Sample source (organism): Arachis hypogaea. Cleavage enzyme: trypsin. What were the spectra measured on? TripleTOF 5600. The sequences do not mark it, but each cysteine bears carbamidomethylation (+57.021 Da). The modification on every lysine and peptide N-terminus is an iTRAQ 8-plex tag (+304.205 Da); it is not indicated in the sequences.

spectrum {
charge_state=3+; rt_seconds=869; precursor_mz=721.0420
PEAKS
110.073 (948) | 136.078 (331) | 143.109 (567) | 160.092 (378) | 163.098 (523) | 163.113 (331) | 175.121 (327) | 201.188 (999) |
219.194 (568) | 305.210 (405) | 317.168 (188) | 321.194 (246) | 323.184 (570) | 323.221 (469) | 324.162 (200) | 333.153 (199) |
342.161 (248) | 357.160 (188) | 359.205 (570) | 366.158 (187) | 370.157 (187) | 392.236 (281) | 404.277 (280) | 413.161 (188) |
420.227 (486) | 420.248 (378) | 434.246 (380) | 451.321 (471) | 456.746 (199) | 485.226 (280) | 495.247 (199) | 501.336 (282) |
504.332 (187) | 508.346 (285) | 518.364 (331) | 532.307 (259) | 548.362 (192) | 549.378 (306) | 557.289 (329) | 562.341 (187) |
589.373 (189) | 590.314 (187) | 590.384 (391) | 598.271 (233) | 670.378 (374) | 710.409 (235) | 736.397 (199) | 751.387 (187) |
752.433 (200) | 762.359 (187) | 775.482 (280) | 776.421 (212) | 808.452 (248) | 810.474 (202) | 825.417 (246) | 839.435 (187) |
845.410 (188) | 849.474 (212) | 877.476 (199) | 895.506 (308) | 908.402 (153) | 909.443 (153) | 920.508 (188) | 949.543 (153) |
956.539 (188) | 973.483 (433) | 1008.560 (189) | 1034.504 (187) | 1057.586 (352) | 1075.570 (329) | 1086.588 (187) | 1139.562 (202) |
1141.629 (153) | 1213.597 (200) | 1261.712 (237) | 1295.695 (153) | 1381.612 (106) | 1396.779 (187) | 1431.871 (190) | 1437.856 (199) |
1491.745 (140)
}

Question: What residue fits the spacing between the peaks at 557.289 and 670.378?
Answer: That is a gap of 113.089, so it matches leucine or isoleucine (L/I) (residue mass 113.084).

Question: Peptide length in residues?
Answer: Peptide length = 15 residues.

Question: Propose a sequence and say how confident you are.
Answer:
* DHLQNYIQTHYTAPR (98%)

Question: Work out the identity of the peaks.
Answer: 110.073 is H immonium, 136.078 is Y immonium, 175.121 is y1, 305.210 is whole tag, 420.248 is b1, 456.746 is b5^2+, 557.289 is b2, 670.378 is b3, 845.410 is y7, 973.483 is y8, 1086.588 is y9, 1491.745 is y12

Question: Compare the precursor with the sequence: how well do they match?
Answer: The error is +1.0 ppm, given a calculated m/z of 721.0412.